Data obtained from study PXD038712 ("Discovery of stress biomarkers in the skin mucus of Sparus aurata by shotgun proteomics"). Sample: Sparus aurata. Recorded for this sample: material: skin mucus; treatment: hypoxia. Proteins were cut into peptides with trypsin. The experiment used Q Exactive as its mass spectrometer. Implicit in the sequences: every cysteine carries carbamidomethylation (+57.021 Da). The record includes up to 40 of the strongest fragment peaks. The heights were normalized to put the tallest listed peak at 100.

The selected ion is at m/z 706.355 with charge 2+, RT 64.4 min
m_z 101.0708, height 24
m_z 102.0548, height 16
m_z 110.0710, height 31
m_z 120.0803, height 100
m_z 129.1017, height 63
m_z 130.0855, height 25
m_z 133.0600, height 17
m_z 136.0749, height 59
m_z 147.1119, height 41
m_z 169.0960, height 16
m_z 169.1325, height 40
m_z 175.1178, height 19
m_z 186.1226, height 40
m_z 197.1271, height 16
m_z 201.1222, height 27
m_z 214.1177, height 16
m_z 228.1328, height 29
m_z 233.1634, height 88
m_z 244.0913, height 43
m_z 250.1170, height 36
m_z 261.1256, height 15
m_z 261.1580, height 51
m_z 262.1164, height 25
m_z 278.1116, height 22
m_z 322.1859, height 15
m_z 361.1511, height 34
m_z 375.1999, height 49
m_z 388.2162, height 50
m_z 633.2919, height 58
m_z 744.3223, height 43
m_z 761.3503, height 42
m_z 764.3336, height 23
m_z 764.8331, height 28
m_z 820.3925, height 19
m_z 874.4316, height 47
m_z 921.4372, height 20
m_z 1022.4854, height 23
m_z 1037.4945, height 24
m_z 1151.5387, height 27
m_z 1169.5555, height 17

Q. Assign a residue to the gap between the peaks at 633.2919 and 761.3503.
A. The gap comes to 128.0584. The residue that fits is glutamine (Q), residue mass 128.0586.

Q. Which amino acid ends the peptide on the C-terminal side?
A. That is lysine (K).

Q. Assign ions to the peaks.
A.
mz,ion
101.0708,imm Q
120.0803,imm F
129.1017,y1-H2O
130.0855,y1-NH3
136.0749,imm Y
147.1119,y1
233.1634,a2
250.1170,NY-CO internal
261.1580,b2
262.1164,FN internal
278.1116,NY internal
375.1999,b3
633.2919,y6
744.3223,y7-NH3
761.3503,y7
874.4316,y8
1037.4945,y9
1151.5387,b10

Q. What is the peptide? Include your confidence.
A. LFNYIQGNNSNK
Confidence: 99%

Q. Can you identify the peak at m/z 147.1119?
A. The ion y1 gives the peak at m/z 147.1119; it corresponds to the last residue (K), charge 1+.

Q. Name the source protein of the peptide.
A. Heme binding protein 2 (HEBP2, A0A671XDL5), residues 60 to 71.

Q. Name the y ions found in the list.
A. y1, y6, y7, y8 and y9.